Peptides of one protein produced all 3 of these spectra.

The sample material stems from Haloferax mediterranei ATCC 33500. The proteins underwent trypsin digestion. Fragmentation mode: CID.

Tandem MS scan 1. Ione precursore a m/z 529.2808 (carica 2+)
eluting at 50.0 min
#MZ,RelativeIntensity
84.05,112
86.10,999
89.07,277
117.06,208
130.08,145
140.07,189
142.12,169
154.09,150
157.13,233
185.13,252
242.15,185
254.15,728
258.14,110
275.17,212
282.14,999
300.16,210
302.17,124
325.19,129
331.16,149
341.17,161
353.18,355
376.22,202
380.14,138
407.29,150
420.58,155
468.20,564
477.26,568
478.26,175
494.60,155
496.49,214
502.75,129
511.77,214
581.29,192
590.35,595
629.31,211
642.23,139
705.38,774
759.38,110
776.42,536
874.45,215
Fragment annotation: 275.17 -> y2; 376.22 -> y3; 477.26 -> y4; 590.35 -> y5; 705.38 -> y6; 776.42 -> y7; 282.14 -> b3; 353.18 -> b4; 468.20 -> b5; 581.29 -> b6; 258.14 -> y2-NH3; 759.38 -> y7-NH3; 84.05 -> a1; 254.15 -> a3; 325.19 -> a4; 157.13 -> internal IA-CO; 185.13 -> internal IA; 331.16 -> internal TTQ; 86.10 -> imm. L/I
Best hit: [-17.0265]-QGIADLTTQK
Confidence: secure, 99%

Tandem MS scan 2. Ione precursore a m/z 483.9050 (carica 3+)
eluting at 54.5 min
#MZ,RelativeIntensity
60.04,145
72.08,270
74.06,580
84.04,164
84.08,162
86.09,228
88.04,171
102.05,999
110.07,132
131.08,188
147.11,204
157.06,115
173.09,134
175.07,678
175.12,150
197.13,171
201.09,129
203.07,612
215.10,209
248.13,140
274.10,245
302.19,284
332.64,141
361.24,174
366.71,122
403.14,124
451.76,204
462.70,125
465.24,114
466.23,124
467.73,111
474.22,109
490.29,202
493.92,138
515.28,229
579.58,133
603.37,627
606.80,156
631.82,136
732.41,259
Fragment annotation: 147.11 -> y1; 74.06 -> y1++; 361.24 -> y3; 490.29 -> y4; 603.37 -> y5; 302.19 -> y5++; 732.41 -> y6; 366.71 -> y6++; 203.07 -> b2; 274.10 -> b3; 403.14 -> b4; 466.23 -> y8-NH3++; 515.28 -> y9-H2O++; 175.07 -> a2; 201.09 -> internal AE; 215.10 -> internal VD; 72.08 -> imm. V; 84.08 -> imm. K-NH3; 86.09 -> imm. L/I; 88.04 -> imm. D; 102.05 -> imm. E
Best hit: SDAEVDTELETLK
Confidence: secure, 99%

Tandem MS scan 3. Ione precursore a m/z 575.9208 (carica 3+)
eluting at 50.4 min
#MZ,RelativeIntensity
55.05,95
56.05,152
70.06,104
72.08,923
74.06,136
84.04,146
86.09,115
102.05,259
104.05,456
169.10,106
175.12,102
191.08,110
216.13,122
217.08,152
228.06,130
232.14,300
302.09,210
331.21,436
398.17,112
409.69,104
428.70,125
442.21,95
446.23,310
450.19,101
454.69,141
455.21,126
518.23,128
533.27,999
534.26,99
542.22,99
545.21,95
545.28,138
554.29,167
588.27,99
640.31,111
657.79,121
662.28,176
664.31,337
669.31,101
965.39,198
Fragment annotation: 175.12 -> y1; 232.14 -> y2; 331.21 -> y3; 446.23 -> y4; 533.27 -> y5; 664.31 -> y6; 454.69 -> y8++; 965.39 -> y9; 518.23 -> b5; 662.28 -> b7; 169.10 -> b2-H2O; 217.08 -> internal SE; 72.08 -> imm. V; 84.04 -> imm. E-H2O; 102.05 -> imm. E; 104.05 -> imm. M
Best hit: VSEAMSGVGDEMSDVGR
Confidence: secure, 99%

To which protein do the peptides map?
Phage-shock protein (pspA, I3R7X6).

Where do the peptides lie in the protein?
QGIADLTTQK (45-54), VSEAMSGVGDEMSDVGR (152-168), SDAEVDTELETLK (215-227).

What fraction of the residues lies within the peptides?
14% coverage, from 40 of 281 residues.